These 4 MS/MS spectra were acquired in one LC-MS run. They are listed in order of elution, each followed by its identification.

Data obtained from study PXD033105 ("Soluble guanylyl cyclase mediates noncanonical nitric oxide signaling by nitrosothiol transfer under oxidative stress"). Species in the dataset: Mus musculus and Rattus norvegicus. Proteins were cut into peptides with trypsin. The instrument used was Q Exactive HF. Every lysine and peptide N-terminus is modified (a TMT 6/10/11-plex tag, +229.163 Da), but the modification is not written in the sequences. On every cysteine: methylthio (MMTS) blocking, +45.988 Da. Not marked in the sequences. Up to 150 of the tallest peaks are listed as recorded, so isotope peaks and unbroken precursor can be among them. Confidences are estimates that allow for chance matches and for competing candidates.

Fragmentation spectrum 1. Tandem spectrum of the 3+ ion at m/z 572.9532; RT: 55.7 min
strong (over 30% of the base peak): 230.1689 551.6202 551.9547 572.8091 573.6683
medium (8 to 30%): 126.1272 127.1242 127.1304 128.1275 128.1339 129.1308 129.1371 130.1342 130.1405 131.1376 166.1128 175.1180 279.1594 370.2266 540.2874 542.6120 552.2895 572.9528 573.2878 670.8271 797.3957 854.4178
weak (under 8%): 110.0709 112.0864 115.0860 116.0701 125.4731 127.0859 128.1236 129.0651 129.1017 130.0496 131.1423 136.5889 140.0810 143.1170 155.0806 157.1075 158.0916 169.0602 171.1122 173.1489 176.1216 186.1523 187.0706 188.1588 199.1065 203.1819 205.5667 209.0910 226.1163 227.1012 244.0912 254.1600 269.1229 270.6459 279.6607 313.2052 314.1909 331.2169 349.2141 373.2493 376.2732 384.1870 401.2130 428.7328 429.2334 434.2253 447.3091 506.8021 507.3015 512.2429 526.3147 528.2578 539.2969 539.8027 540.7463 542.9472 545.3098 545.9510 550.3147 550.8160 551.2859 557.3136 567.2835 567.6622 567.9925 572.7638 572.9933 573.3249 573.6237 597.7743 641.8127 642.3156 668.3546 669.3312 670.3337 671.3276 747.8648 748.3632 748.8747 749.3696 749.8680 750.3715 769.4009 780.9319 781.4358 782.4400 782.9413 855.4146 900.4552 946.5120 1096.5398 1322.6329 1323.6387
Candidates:
1. M(ox)GPSGGEGIEPERR 90%
PTMs: oxidation on M1
Cleavages seen: 6 of 13
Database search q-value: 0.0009
Organism: Rattus norvegicus
Peak assignments: R-NH3 immonium 112.09, reporter ion 126.13, reporter ion 127.12, reporter ion 127.13, reporter ion 128.12, reporter ion 128.13, reporter ion 128.13, reporter ion 129.13, reporter ion 129.14, reporter ion 130.13, reporter ion 130.14, reporter ion 131.14, reporter ion 131.14, y1-H2O 157.11, y1-NH3 158.09, y2(2+) 166.11, y1 175.12, y1 13C 176.12, intact tag 230.17, internal GGE 244.09, y4-NH3(2+) 270.65, y4(2+) 279.16, y4(2+) 13C 279.66, y2-H2O 313.21, y2-NH3 314.19, y2 331.22, b2-CH4SO 370.23, y7(2+) 428.73, y7(2+) 13C 429.23, b2 434.23, internal EPER 512.24, y4-H2O 539.30, y4-NH3 540.29, precursor-CH4SO(3+) 551.62, precursor-CH4SO(3+) 13C 551.95, precursor-CH4SO(3+) 13C2 552.29, y4 557.31, precursor(3+) 572.95, precursor(3+) 13C 573.29, precursor(3+) 13C2 573.62, b6-CH4SO 668.35, y5-NH3 669.33, y5-NH3 13C 670.33, y13(2+) 670.83, y13(2+) 13C 671.33, b7-CH4SO 797.40, b8-CH4SO 854.42, b8-CH4SO 13C 855.41, b10-CH4SO 1096.54, y13-H2O 1322.63, y13-H2O 13C 1323.64

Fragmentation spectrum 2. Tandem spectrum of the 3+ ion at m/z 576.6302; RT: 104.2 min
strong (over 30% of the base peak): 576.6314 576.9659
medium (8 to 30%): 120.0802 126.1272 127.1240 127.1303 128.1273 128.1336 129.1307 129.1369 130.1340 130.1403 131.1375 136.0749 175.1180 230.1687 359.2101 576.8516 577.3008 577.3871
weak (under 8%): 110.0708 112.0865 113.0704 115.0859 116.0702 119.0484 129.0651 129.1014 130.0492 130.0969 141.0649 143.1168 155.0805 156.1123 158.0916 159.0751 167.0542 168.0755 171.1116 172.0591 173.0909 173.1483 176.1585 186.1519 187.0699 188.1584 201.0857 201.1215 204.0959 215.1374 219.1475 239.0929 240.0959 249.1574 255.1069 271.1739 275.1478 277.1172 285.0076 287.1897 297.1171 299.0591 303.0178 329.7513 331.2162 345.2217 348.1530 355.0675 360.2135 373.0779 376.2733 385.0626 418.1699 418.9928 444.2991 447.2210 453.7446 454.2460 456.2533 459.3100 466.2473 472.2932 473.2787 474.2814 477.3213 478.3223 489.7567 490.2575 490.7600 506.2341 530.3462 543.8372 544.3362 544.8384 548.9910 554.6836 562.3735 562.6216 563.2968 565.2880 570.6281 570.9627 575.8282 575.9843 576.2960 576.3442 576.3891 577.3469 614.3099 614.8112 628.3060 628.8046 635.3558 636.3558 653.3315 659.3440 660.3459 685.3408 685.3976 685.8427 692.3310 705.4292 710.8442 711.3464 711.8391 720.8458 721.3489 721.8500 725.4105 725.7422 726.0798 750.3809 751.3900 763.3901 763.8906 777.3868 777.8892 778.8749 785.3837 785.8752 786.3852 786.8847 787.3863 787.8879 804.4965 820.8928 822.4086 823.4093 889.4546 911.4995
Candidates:
1. ELYDRYGEQGLR 99%
PTMs: only the fixed ones
Cleavages seen: 10 of 11
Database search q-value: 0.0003
Peak assignments: R-NH3 immonium 112.09, reporter ion 126.13, reporter ion 127.12, reporter ion 127.13, reporter ion 128.13, reporter ion 128.13, reporter ion 129.13, reporter ion 129.14, reporter ion 130.13, reporter ion 130.14, reporter ion 131.14, Y immonium 136.07, internal GL-CO 143.12, y1-NH3 158.09, internal GE-CO 159.08, internal GL 171.11, y1 175.12, internal GE 187.07, intact tag 230.17, y2-NH3 271.17, a1 331.22, y3 345.22, b1 359.21, b1 13C 360.21, a2 444.30, b5(2+) 453.74, b5(2+) 13C 454.25, y4-NH3 456.25, b2 472.29, y4 473.28, y4 13C 474.28, y8(2+) 489.76, y8(2+) 13C 490.26, y8(2+) 13C2 490.76, internal RYGE 506.23, precursor-H2O(3+) 570.63, precursor-H2O(3+) 13C 570.96, precursor(3+) 576.63, precursor(3+) 13C 576.97, precursor(3+) 13C2 577.30, b8(2+) 628.31, b8(2+) 13C 628.80, b3 635.36, b3 13C 636.36, y6 659.34, y6 13C 660.35, y11(2+) 685.34, y11(2+) 13C 685.84, b9(2+) 692.33, b10(2+) 720.85, b10(2+) 13C 721.35, b10(2+) 13C2 721.85, b4 750.38, b4 13C 751.39, b11(2+) 777.39, b11(2+) 13C 777.89, y7 822.41, y7 13C 823.41, b5-NH3 889.45

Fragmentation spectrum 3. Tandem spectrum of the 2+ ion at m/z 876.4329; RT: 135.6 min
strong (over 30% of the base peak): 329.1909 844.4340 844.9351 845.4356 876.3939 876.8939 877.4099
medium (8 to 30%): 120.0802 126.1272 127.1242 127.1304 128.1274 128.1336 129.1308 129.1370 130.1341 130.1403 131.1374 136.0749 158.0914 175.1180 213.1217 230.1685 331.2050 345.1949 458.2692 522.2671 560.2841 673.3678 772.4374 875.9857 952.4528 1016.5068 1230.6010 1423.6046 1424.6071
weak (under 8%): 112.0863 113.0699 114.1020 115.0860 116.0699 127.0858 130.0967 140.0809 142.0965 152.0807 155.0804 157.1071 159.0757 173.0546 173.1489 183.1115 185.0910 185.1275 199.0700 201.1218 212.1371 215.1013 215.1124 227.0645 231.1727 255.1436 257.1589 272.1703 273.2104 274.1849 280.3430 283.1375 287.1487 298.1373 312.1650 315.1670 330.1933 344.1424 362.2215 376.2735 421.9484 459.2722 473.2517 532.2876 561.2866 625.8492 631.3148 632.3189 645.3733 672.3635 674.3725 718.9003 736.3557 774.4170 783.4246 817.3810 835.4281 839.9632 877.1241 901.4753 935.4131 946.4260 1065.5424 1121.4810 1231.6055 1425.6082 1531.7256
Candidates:
1. DQSLVEDVDTM(ox)VR 99%
PTMs: oxidation on M11
Cleavages seen: 10 of 12
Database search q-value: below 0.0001
Peak assignments: R-NH3 immonium 112.09, reporter ion 126.13, reporter ion 127.12, reporter ion 127.13, reporter ion 128.13, reporter ion 128.13, reporter ion 129.13, reporter ion 129.14, reporter ion 130.13, reporter ion 130.14, reporter ion 131.14, y1-H2O 157.11, y1-NH3 158.09, y1 175.12, intact tag 230.17, intact tag 13C 231.17, y2-NH3 257.16, y2 274.18, internal VED 344.14, b1 345.19, y4-CH4SO 458.27, y4-CH4SO 13C 459.27, b2 473.25, y4 522.27, a3 532.29, b3 560.28, b3 13C 561.29, a4 645.37, y6-CH4SO 672.36, b4 673.37, b4 13C 674.37, y6 736.36, b5 772.44, precursor-CH4SO(2+) 844.43, precursor-CH4SO(2+) 13C 844.94, precursor-CH4SO(2+) 13C2 845.44, b6 901.48, b7 1016.51, b9 1230.60, b9 13C 1231.61

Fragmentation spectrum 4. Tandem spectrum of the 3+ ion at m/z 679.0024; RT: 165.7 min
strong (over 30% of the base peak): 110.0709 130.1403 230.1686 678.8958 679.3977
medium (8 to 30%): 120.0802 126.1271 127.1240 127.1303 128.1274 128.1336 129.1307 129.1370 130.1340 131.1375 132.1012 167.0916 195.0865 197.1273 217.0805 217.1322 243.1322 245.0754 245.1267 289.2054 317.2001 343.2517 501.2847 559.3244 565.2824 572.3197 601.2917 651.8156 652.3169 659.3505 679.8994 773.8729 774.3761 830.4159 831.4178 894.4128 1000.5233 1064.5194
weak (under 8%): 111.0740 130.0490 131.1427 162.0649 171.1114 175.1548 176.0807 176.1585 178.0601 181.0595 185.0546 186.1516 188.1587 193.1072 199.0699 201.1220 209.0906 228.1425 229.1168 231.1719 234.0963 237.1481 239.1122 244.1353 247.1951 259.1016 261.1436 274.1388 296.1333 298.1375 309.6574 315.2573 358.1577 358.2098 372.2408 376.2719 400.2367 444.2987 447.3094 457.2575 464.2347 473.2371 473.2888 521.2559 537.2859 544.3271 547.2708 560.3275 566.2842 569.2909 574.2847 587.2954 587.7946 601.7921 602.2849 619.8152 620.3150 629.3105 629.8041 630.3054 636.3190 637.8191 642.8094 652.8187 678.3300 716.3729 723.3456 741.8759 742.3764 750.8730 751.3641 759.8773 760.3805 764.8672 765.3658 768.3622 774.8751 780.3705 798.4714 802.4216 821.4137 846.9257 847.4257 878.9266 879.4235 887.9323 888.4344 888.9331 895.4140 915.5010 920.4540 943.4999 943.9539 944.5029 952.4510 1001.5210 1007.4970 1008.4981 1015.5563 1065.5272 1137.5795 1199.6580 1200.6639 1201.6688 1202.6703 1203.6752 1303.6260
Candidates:
1. SM(ox)TASGNLGHTPFLDEL 99%
PTMs: oxidation on M2
Cleavages seen: 15 of 16
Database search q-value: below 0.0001
Organism: Rattus norvegicus
Peak assignments: H immonium 110.07, H immonium 13C 111.07, F immonium 120.08, reporter ion 126.13, reporter ion 127.12, reporter ion 127.13, reporter ion 128.13, reporter ion 128.13, reporter ion 129.13, reporter ion 129.14, reporter ion 130.13, reporter ion 130.14, reporter ion 131.14, reporter ion 131.14, y1 132.10, internal GH-CO 167.09, internal LG 171.11, internal GH 195.09, internal LD-CO 201.12, internal DE-CO 217.08, internal PF-CO 217.13, internal LD 229.12, intact tag 230.17, intact tag 13C 231.17, internal HT 239.11, y2-H2O 243.13, y2-H2O 13C 244.14, internal DE 245.08, internal PF 245.13, internal SGN 259.10, y2 261.14, a1 289.21, internal GHT 296.13, b1 317.20, y3-H2O 358.16, internal PFL 358.21, b2-CH4SO 400.24, b2 464.23, internal PFLD 473.24, b3-CH4SO 501.28, a3 537.29, b3-H2O 547.27, b3 565.28, b3 13C 566.28, b4-CH4SO 572.32, b10(2+) 601.29, b10(2+) 13C 601.79, b4 636.32, b11-H2O(2+) 642.81, b11(2+) 651.82, b11(2+) 13C 652.32, b11(2+) 13C2 652.82, b5-CH4SO 659.35, b6-CH4SO 716.37, b5 723.35, b13-H2O(2+) 764.87, b13-NH3(2+) 765.37, b13(2+) 773.87, b13(2+) 13C 774.38, b13(2+) 13C2 774.88, b6 780.37, b14-H2O(2+) 821.41, b14(2+) 830.42, b15-H2O(2+) 878.93, b15-NH3(2+) 879.42, b15(2+) 887.93, b15(2+) 13C 888.43, b15(2+) 13C2 888.93, b7 894.41, b7 13C 895.41, b8-CH4SO 943.50, b8-CH4SO 13C 944.50, b16(2+) 952.45, b9-CH4SO 1000.52, b9-CH4SO 13C 1001.52, b8 1007.50, b8 13C 1008.50, b9 1064.52, b9 13C 1065.53, b10-CH4SO 1137.58